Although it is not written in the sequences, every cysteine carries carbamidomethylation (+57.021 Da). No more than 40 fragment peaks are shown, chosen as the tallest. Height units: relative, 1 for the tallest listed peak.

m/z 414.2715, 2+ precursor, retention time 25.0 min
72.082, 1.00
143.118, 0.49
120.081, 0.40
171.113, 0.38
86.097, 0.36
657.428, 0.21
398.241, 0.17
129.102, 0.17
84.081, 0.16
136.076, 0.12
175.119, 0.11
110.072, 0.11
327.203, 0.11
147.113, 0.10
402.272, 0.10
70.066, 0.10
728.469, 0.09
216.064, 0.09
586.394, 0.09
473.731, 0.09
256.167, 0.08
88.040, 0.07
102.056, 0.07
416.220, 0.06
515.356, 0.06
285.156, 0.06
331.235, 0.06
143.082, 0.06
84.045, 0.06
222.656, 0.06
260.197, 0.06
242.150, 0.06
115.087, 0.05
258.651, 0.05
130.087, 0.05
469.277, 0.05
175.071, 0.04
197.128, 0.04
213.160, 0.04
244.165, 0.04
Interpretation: VAAAIAAIK (almost certain, 99%)
Molecular formula: C38H70N10O10 | Matched intensity: 67% | Bonds covered: 8 of 8 | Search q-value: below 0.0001 | Source protein: Pyruvate, phosphate dikinase (QR46_0698, A0A132NZX6) | Residues: 871-879 | Order taken from the database: none
Ion assignments: 72.08 = imm. V; 84.08 = imm. K-NH3; 86.10 = imm. L/I; 115.09 = internal AA-CO; 129.10 = y_1-H2O; 130.09 = y_1-NH3; 143.08 = internal AA; 143.12 = a_2; 147.11 = y_1; 171.11 = b_2; 242.15 = b_3; 256.17 = internal AAI; 260.20 = y_2; 327.20 = internal AAAI; 331.24 = y_3; 402.27 = y_4; 515.36 = y_5; 586.39 = y_6; 657.43 = y_7; 728.47 = y_8

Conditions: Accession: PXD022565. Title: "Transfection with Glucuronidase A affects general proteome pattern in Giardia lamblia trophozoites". Biological source: Giardia duodenalis assemblage B. Sample details: strain: WBC6; material: trophozoites; genotype: wild type (untransfected); medium: modified TYI-S-33. Proteolysis: trypsin. The fragmentation method was HCD, and the measurements were made on Q Exactive HF.